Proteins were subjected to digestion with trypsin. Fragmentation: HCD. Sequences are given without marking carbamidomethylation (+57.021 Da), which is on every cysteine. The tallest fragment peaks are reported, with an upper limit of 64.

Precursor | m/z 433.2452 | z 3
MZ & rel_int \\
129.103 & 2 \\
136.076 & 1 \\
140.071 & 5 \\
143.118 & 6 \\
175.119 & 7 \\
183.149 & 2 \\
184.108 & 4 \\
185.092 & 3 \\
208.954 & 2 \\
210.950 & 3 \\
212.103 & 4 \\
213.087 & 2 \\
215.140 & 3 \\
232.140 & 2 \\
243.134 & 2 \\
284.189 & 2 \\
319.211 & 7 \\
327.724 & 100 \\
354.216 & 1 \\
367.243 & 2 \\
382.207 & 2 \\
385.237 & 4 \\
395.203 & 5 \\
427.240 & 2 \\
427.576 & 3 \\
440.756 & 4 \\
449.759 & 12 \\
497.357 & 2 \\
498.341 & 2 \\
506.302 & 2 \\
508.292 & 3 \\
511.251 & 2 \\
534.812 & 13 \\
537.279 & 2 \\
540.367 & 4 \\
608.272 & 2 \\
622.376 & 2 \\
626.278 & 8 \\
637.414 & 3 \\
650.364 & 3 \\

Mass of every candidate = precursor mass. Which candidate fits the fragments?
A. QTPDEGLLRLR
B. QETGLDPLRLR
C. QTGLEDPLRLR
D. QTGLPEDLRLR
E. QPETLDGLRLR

C
Number of matched b and y ions: 2 for A, 3 for B, 6 for C, 4 for D and 1 for E.

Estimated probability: 99%
What each peak is:
- y1, 175.119
- y5^2, 327.724
- y6^2, 385.237
- y7^2, 449.759
- y8^2, 506.302
- y9^2, 534.812
- y4-NH3, 540.367
- y5-NH3, 637.414
- y5-NH3^2, 319.211
- y7-H2O^2, 440.756
- b2-H2O, 212.103
- b2-NH3, 213.087
- b4-H2O, 382.207
- b5-H2O, 511.251
- b6-H2O, 626.278
- precursor-H2O^3, 427.240
- int LE-CO, 215.140
- int LE, 243.134
- int PLR, 367.243
- precursor-H2O^3 13C, 427.576